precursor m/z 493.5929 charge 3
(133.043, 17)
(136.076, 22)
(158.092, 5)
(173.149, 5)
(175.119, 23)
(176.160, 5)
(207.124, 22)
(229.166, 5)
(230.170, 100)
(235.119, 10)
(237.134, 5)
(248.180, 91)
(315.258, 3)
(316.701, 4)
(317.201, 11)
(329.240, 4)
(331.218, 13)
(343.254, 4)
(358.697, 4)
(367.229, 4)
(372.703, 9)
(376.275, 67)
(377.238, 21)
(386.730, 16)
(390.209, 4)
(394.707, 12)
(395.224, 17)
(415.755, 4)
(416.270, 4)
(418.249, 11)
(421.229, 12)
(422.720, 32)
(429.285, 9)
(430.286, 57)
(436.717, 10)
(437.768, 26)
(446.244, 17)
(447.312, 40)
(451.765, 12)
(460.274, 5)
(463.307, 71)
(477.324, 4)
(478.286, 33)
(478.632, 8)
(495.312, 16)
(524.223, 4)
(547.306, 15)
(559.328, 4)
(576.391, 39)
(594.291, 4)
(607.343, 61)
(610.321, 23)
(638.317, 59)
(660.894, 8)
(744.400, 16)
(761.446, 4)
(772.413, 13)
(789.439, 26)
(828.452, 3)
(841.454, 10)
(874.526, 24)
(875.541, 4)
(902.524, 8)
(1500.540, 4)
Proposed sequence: [+229.1629]-FTC[+57.0215]PHC[+57.0215]AK[+229.1629], 0.99
PTMs: a TMT 6/10/11-plex tag on the N-terminus, carbamidomethylation on C3, carbamidomethylation on C6 and a TMT 6/10/11-plex tag on K8
Formula: C59[13C]8H105N15[15N]2O16S2
Precursor error: -0.5 ppm
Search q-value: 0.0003
Taxon: Homo sapiens
Neutral mass: 1477.757 Da
Order taken from the database: none
Assignments: Imm-C(cam) at 133.043; cleaved tag at 230.170; y4^2+ at 372.703; y1 at 376.275; b1 at 377.238; y5^2+ at 421.229; y2-NH3 at 430.286; b5^2+ at 436.717; y2 at 447.312; b2-H2O at 460.274; b2 at 478.286; y3 at 607.343; a3 at 610.321; b3 at 638.317; y4 at 744.400; y5 at 841.454

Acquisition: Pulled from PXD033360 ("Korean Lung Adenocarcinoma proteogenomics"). The sample was obtained from Homo sapiens. Experimental condition: material: lung tissue; clinical group: never-smoker lung adenocarcinoma without EGFR or ALK alteration; extract: tryptic peptides, high-pH reversed-phase fraction, global proteome; fraction: 12. The protease used was trypsin. Setup: Q Exactive, HCD.